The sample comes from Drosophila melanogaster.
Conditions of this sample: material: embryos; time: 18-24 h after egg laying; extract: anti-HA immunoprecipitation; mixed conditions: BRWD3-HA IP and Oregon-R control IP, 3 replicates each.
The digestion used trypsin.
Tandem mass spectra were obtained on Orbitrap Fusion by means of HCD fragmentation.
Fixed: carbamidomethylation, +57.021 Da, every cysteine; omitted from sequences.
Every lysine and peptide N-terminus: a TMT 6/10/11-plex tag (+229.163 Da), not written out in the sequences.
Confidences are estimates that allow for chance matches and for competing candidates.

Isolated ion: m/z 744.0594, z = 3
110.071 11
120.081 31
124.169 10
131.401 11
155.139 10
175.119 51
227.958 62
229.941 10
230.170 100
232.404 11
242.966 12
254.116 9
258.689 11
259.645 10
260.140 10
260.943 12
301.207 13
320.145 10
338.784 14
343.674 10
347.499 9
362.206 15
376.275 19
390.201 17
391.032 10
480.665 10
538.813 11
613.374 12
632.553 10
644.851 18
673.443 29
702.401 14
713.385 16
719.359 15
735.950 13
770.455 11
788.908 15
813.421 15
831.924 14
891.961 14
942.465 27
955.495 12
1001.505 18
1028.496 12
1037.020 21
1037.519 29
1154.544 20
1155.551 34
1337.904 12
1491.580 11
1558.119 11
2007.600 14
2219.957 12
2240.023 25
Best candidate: CLSEKPDETGSFVFR (confidence 99%)
Theoretical neutral mass: 2229.1505 Da | Explained intensity: 35% | Bond coverage: 7 of 14 | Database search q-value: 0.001 | Source protein: Tyrosine-protein phosphatase (Ptpmeg, Q9W0R3) | Measured neutral mass: 2229.156 Da
Peak assignments:
* 230.170 = tag ion
* 175.119 = y1
* 120.081 = Imm-F
* 942.465 = y8
* 1154.544 = y10
* 644.851 = b7^2
* 390.201 = b1
* 719.359 = b4
* 813.421 = y7
* 362.206 = a1
* 831.924 = b11^2
* 538.813 = b5^2